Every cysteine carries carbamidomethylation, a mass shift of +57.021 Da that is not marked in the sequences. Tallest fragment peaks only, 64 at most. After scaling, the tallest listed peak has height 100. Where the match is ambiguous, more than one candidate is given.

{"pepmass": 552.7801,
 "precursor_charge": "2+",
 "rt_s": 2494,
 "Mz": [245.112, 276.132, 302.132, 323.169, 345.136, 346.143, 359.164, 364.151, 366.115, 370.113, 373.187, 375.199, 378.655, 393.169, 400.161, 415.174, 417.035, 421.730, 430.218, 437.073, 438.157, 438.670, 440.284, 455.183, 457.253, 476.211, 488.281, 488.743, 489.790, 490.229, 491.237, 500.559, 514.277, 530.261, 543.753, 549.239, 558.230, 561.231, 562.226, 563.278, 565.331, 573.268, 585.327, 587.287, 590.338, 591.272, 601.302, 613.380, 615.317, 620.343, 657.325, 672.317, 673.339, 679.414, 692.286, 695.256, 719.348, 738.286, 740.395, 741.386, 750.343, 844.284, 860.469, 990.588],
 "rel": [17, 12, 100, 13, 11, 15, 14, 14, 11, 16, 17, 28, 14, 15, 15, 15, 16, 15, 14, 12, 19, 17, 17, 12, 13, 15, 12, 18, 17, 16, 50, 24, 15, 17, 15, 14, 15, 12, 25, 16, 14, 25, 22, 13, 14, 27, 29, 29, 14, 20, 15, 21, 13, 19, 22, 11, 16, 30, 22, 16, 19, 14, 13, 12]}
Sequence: FAGVDTVLGPE
Confidence in the match: almost certain, 99%
PTMs: none | Formula: C50H77N11O17 | Calculated mass: 1103.5499 Da | Precursor mass error: -3.8 ppm | Explained intensity: 21% | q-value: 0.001 | From protein: Carbamoyl phosphate synthase large chain (carB, Q9A4D6) | Species: Caulobacter vibrioides | Termini: one end was not made by the enzyme
Assigned peaks:
245.112 → y2
276.132 → b3
302.132 → y3
375.199 → b4
490.229 → b5
514.277 → y5
563.278 → a6
573.268 → b6-H2O
591.272 → b6

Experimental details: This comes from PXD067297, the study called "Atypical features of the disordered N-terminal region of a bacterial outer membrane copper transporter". The sample analysed here came from Caulobacter vibrioides NA1000. Recorded for this sample: strain: NA1000; medium: PYE. Digestion of the proteins employed trypsin. The data come from timsTOF Pro.